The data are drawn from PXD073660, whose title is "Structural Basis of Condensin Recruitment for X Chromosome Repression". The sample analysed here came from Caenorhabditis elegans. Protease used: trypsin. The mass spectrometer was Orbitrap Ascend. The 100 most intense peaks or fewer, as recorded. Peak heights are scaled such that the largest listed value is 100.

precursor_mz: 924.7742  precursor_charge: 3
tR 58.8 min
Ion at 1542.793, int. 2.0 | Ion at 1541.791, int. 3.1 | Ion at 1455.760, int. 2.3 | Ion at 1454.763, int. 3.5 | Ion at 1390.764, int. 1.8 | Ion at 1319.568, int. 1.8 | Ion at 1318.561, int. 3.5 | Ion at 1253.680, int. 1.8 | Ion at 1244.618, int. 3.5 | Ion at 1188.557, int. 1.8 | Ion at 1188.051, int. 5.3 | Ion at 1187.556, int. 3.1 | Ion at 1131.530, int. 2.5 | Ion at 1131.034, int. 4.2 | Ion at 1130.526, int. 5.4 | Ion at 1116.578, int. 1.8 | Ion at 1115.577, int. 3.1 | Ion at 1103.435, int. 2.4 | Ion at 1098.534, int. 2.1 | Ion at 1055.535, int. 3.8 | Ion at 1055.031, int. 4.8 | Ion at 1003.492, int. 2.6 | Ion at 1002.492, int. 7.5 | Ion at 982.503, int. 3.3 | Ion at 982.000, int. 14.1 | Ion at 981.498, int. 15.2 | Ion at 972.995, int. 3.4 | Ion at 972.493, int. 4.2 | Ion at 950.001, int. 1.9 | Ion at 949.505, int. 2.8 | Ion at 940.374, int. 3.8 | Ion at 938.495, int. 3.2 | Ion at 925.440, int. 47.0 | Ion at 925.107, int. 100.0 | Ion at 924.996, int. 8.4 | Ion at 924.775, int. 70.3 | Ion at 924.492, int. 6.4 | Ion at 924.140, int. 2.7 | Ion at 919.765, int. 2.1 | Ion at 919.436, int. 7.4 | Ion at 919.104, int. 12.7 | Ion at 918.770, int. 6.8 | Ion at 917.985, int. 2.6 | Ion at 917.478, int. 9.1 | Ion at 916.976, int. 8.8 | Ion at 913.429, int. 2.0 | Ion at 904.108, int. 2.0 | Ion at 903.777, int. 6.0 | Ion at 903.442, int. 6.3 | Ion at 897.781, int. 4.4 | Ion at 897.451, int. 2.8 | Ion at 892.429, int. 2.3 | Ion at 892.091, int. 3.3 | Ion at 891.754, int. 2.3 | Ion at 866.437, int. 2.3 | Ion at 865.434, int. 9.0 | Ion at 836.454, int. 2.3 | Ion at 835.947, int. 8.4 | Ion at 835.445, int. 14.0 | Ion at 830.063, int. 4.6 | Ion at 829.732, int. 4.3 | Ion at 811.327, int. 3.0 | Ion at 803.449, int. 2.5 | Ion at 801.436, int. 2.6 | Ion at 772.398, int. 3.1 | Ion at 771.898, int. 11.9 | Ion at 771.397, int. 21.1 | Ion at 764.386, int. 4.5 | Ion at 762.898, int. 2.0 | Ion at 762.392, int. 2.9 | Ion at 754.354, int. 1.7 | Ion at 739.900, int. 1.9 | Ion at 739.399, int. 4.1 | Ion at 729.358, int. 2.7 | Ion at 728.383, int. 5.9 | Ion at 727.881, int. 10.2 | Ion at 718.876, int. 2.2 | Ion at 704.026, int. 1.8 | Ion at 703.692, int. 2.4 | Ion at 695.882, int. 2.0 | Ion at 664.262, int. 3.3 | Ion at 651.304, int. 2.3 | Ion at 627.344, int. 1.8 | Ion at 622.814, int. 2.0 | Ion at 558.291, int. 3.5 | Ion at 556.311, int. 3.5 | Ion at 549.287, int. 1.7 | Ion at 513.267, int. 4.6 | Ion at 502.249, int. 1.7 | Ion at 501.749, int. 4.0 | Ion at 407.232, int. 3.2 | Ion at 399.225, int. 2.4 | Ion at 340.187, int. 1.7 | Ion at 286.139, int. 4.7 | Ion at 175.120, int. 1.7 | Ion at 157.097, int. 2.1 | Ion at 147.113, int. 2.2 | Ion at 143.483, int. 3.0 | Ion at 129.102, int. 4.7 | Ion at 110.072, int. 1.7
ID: VGELNC[Trioxidation]FEYKSPLEIHTIEDM[Oxidation]IK
Chance of being right: 0.90
Chemical formula: C121H190N28O42S2
Calculated mass: 2771.3034 Da
Precursor mass error: -0.9 ppm
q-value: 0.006
Species: Caenorhabditis elegans
Assigned peaks:
110.072  imm. H
129.102  a2
147.113  y1
157.097  b2
286.139  b3
340.187  int. PLE
399.225  b4
407.232  y3
501.749  y8++
502.249  y8++ 13C
513.267  b5
549.287  y9-H2O++
558.291  y9++
622.814  y10++
651.304  y5
664.262  b6
695.882  y12-CH4SO++
718.876  y12-H2O++
727.881  y12++
728.383  y12++ 13C
739.399  y13-CH4SO++
739.900  y13-CH4SO++ 13C
762.392  y13-H2O++
762.898  y13-H2O++ 13C
764.386  y6
771.397  y13++
771.898  y13++ 13C
772.398  y13++ 13C2
801.436  y7-CH4SO
803.449  y14-CH4SO++
811.327  b7
829.732  y20+++
830.063  y20+++ 13C
835.445  y14++
835.947  y14++ 13C
836.454  y14++ 13C2
865.434  y7
866.437  y7 13C
891.754  y22+++
892.091  y22+++ 13C
892.429  y22+++ 13C2
903.442  p-CH4SO+++
903.777  p-CH4SO+++ 13C
904.108  p-CH4SO+++ 13C2
916.976  y15++
917.478  y15++ 13C
917.985  y15++ 13C2
918.770  p-H2O+++
919.104  p-NH3+++
919.436  p-NH3+++ 13C
919.765  p-NH3+++ 13C2
924.775  p+++
925.107  p+++ 13C
925.440  p+++ 13C2
938.495  y8-CH4SO
940.374  b8
949.505  y16-CH4SO++
950.001  y16-CH4SO++ 13C
972.493  y16-H2O++
972.995  y16-H2O++ 13C
981.498  y16++
982.000  y16++ 13C
982.503  y16++ 13C2
1002.492  y8
1003.492  y8 13C
1055.031  y17++
1055.535  y17++ 13C
1098.534  y18-CH4SO++
1103.435  b9
1115.577  y9
1116.578  y9 13C
1130.526  y18++
1131.034  y18++ 13C
1131.530  y18++ 13C2
1187.556  y19++
1188.051  y19++ 13C
1188.557  y19++ 13C2
1244.618  y10
1318.561  b11
1319.568  b11 13C
1390.764  y12-CH4SO
1454.763  y12
1455.760  y12 13C
1541.791  y13
1542.793  y13 13C